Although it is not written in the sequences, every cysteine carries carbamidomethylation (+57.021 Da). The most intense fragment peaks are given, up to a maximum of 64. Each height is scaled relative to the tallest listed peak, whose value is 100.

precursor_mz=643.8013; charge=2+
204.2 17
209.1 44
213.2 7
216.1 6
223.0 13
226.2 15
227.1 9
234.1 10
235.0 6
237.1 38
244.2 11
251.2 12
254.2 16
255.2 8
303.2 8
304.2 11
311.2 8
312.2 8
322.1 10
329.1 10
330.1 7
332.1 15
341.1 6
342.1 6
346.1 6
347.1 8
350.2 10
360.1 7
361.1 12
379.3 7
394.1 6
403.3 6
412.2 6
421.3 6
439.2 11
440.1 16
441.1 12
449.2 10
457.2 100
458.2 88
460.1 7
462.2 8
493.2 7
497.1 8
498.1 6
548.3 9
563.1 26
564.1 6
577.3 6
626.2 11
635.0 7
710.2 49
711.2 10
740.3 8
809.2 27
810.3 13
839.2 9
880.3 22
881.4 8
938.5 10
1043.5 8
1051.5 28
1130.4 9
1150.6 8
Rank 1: GVSYAVFGCGNR (99%)
Mass error: +0.5 ppm
Source protein: Bifunctional cytochrome P450/NADPH--P450 reductase 2 (cypB, O08336)
Protein's organism: Bacillus subtilis
Measured neutral mass: 1285.588 Da
Order taken from the database: G1-V2, G8-C9, G10-R12
Ions assigned: [(710.2, "y6+"), (809.2, "y7+"), (563.1, "y5+"), (880.3, "y8+"), (226.2, "b3-H2O+"), (810.3, "y7+ M+1"), (244.2, "b3+"), (329.1, "y3-NH3+"), (711.2, "y6+ M+1"), (1130.4, "y10+"), (881.4, "y8+ M+1"), (1043.5, "y9+"), (460.1, "b5-H2O+"), (216.1, "a3+"), (577.3, "b6+"), (346.1, "y3+"), (564.1, "y5+ M+1")]

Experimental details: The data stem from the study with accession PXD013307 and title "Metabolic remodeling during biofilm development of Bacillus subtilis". Sample: Bacillus subtilis subsp. subtilis NCIB 3610 = ATCC 6051 = DSM 10. The sample: strain: NCIB 3610; material: pellicle biofilm cells; time: 28 h. The digest was prepared with trypsin. Fragment ions were generated by HCD. Fragment masses are of low resolution, good to about 0.5 m/z.